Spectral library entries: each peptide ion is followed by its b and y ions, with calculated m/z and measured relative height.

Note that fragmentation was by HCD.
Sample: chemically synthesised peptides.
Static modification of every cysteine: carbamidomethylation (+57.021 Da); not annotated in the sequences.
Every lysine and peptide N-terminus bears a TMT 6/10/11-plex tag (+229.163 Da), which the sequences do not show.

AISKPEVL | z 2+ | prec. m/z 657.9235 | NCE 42
132.102; 3 = y1
231.170; 25 = y2
301.207; 100 = b1
414.291; 55 = b2
429.794; 34 = b4^2
457.266; 13 = y4
478.321; 3 = b5^2
501.323; 40 = b3
542.842; 81 = b6^2
592.376; 11 = b7^2
814.524; 11 = y5
858.581; 4 = b4
901.556; 18 = y6
1014.640; 6 = y7

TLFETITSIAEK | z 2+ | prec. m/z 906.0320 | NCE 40
331.218; 93 = b1
376.276; 68 = y1
444.302; 71 = b2
505.318; 34 = y2
576.355; 53 = y3
591.370; 50 = b3
720.413; 100 = b4
776.472; 30 = y5
821.461; 62 = b5
877.519; 31 = y6
934.545; 31 = b6
1035.592; 26 = b7
1091.651; 21 = y8
1122.624; 24 = b8

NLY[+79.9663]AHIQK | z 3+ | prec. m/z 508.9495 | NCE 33
309.213; 6 = y3^2
344.213; 4 = b1
376.276; 34 = y1
377.742; 10 = y4^2
413.261; 2 = y5^2
454.715; 100 = b5^2
457.297; 8 = b2
504.334; 87 = y2
511.257; 16 = b6^2
575.286; 11 = b7^2
591.318; 4 = y7^2
617.418; 48 = y3
700.327; 11 = b3
754.477; 5 = y4
771.364; 23 = b4
908.423; 12 = b5

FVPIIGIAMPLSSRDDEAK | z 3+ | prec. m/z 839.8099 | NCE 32
376.276; 18 = y1
377.239; 45 = b1
447.313; 18 = y2
476.307; 91 = b2
576.355; 18 = y3
673.859; 9 = y10^2
856.549; 18 = b6
859.951; 18 = y14^2
916.493; 9 = y15^2
971.537; 18 = b16^2
1021.561; 100 = y17^2
1071.095; 18 = y18^2

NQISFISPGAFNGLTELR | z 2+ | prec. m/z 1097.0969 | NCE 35
175.119; 28 = y1
288.203; 37 = y2
344.213; 49 = b1
417.246; 5 = y3
472.272; 100 = b2
518.293; 5 = y4
585.356; 55 = b3
631.377; 3 = y5
672.388; 54 = b4
688.399; 8 = y6
802.442; 18 = y7
819.456; 58 = b5
932.540; 52 = b6
949.510; 8 = y8
1019.572; 45 = b7
1077.569; 6 = y10
1173.646; 5 = b9
1174.621; 64 = y11
1261.654; 63 = y12
1374.738; 26 = y13
1391.752; 3 = b11
1505.795; 3 = b12
1521.806; 18 = y14
1608.838; 45 = y15
1675.901; 2 = b14
1721.922; 14 = y16
1849.981; 7 = y17